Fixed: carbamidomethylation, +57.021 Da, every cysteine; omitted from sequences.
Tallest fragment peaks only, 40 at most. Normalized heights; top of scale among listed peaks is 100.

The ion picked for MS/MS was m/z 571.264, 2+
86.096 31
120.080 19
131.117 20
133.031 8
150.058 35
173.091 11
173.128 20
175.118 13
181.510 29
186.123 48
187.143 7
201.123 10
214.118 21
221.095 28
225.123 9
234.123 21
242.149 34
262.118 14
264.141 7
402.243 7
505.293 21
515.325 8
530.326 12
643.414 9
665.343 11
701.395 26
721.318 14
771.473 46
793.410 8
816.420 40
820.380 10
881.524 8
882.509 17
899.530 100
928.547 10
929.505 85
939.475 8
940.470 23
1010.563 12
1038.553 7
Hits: {"NFTTEQVTAM": "good"}
Mods: none; Calculated monoisotopic mass: 1140.5121 Da; Bonds covered: 5 of 9; Protein: Heat shock 70 kDa protein 4 (HSPA4, P34932); Location: 111-120; Organism: Homo sapiens; Precursor neutral mass: 1140.513 Da; Termini: one end was not made by the enzyme; Order not fixed by the main ion series: N1-F2, T3-Q6
Fragment annotation: 150.06 [y1]; 221.10 [y2]; 262.12 [b2]; 721.32 [b6]; 820.38 [b7]; 234.12 [a2]; 120.08 [immonium F]

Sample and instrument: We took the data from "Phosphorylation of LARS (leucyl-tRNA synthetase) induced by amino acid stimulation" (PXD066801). The sample under study is from Homo sapiens. The study asks which post-translational modifications leucyl-tRNA synthetase (LARS) acquires when cells are stimulated with amino acids, linked to its lysosomal, mTORC1-activating role. FLAG-tagged LARS expressed in HEK293T cells was affinity-purified after 24 h amino acid starvation or after 1 h amino acid restimulation, and the LARS gel band was analysed for phosphorylation. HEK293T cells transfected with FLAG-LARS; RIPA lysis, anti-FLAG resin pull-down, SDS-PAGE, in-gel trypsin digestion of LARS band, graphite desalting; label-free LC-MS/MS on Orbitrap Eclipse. Experimental condition: strain: HEK293T; material: cells; genotype: overexpression of FLAG-tagged LARS; extract: anti-FLAG affinity purification, in-gel digest of LARS band. Proteolysis: trypsin. Measured on Orbitrap Eclipse.